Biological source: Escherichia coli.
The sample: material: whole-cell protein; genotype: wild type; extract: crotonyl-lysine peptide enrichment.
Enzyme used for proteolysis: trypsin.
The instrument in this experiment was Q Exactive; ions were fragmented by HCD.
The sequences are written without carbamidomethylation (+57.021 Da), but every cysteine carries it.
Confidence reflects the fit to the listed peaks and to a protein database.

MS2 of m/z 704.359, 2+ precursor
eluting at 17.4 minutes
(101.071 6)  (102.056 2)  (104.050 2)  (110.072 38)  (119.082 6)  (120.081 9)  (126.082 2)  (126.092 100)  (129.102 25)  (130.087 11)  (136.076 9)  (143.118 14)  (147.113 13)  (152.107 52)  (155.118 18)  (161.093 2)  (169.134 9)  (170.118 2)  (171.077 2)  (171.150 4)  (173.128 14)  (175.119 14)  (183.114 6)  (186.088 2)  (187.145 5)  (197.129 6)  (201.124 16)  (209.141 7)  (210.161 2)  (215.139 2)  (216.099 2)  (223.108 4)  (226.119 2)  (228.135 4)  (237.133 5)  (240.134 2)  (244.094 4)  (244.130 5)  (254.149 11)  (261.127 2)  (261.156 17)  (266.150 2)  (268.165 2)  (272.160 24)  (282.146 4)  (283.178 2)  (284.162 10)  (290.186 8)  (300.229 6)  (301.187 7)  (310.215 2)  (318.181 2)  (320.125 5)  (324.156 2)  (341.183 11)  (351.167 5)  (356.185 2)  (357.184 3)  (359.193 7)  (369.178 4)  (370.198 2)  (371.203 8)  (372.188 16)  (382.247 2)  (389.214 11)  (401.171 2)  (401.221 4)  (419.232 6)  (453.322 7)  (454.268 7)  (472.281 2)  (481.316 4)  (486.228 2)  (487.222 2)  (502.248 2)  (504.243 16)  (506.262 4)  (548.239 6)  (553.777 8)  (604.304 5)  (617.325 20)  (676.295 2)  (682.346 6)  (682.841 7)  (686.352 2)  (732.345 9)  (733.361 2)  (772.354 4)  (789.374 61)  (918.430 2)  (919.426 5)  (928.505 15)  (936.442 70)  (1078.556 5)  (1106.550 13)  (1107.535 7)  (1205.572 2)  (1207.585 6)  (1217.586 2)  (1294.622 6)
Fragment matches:
* 147.11 = y1 +K
* 261.16 = y2 +N
* 389.21 = y3 +Q
* 504.24 = y4 +D
* 617.33 = y5 +L
* 732.35 = y6 +D
* 789.37 = y7 +G
* 936.44 = y8 +F
* 1106.55 = y9 +K[Acetyl]
* 553.78 = y9²⁺
* 1207.59 = y10 +T
* 604.30 = y10²⁺
* 1294.62 = y11 +S
* 201.12 = b2 +LS
* 472.28 = b4 +TK[Acetyl]
* 129.10 = y1-H2O
* 130.09 = y1-NH3
* 244.13 = y2-NH3
* 371.20 = y3-H2O
* 372.19 = y3-NH3
* 486.23 = y4-H2O
* 772.35 = y7-NH3
* 918.43 = y8-H2O
* 183.11 = b2-H2O
* 284.16 = b3-H2O
* 454.27 = b4-H2O
* 173.13 = a2
* 320.13 = FGD internal
* 341.18 = STK[Acetyl]-H2O internal
* 359.19 = STK[Acetyl] internal
* 401.22 = TK[Acetyl]F-H2O internal
* 419.23 = TK[Acetyl]F internal
* 506.26 = STK[Acetyl]F internal
* 101.07 = immonium Q
* 120.08 = immonium F
* 126.09 = immonium K(ac)-NH3
* 143.12 = immonium K(ac)
Best candidate: LSTK[Acetyl]FGDLDQNK (90%)
Molecular formula: C61H98N16O22 | Calculated mass: 1406.7042 Da | Bond coverage: 11 of 11 | Source protein: tRNA sulfurtransferase (thiI, P77718) | Location: 439-450